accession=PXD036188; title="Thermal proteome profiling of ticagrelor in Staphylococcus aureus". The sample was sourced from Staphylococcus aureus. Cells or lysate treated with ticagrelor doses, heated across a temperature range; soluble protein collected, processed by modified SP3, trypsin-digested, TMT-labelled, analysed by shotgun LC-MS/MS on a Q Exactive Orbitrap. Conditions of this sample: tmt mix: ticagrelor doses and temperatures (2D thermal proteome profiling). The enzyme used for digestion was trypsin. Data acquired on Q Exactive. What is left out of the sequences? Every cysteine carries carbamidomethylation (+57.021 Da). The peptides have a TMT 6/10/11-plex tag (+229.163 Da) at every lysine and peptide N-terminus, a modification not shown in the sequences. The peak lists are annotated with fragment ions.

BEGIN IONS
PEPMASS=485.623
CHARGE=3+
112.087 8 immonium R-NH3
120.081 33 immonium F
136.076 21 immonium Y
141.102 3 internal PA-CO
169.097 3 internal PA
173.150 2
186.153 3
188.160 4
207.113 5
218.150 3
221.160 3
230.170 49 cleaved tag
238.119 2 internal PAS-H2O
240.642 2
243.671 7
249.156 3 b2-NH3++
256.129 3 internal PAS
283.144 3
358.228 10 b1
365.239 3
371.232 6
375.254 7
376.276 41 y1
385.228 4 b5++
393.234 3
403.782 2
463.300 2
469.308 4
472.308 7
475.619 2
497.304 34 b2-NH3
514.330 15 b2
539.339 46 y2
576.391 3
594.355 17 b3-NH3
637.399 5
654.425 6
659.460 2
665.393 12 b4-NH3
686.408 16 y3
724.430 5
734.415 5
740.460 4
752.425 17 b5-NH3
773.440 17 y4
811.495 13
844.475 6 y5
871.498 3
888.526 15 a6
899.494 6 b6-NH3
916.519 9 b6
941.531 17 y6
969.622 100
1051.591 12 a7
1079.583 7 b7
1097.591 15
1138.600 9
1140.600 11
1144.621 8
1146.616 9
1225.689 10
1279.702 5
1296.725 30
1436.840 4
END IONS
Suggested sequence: QRPASFYK
ID confidence: confident, 99%
Mods: only the fixed ones
Matched intensity: 57%
Backbone bonds with an ion: 7 of 7
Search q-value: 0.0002
Order not fixed by the main ion series: none